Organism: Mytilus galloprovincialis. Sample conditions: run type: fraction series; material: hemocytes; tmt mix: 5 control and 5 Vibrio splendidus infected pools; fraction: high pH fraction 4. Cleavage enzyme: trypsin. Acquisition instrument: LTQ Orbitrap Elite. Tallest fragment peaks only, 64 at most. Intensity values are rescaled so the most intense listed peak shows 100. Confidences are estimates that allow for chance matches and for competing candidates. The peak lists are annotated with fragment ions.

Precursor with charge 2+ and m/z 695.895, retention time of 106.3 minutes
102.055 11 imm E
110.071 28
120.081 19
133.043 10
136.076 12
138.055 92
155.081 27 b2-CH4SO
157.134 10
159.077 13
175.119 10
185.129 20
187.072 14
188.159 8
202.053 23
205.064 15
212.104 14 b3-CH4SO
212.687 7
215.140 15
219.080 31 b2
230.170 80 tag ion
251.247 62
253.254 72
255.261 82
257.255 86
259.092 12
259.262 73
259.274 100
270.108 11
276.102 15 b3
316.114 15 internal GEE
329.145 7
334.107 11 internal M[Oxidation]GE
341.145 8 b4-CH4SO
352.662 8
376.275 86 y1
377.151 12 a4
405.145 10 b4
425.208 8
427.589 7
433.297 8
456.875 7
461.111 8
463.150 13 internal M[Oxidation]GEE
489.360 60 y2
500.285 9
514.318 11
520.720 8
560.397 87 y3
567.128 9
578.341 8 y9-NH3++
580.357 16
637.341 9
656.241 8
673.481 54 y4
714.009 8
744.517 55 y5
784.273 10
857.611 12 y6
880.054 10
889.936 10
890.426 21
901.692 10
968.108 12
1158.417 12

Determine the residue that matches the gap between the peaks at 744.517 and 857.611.
gap=113.094; residue=leucine or isoleucine (L/I); residue mass=113.084

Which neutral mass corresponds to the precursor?
It comes to 1389.775 Da, via (m/z − 1.00728) × 2.

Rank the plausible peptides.
  AM[Oxidation]GEELAIAIK[TMT6plex], probability 0.99

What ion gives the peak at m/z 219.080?
The annotation at m/z 219.080 is b2, which stands for the first 2 residues (AM), charge 1+.

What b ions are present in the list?
b2, b3 and b4.

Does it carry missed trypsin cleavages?
No, none.

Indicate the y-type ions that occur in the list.
y1, y2, y3, y4, y5 and y6.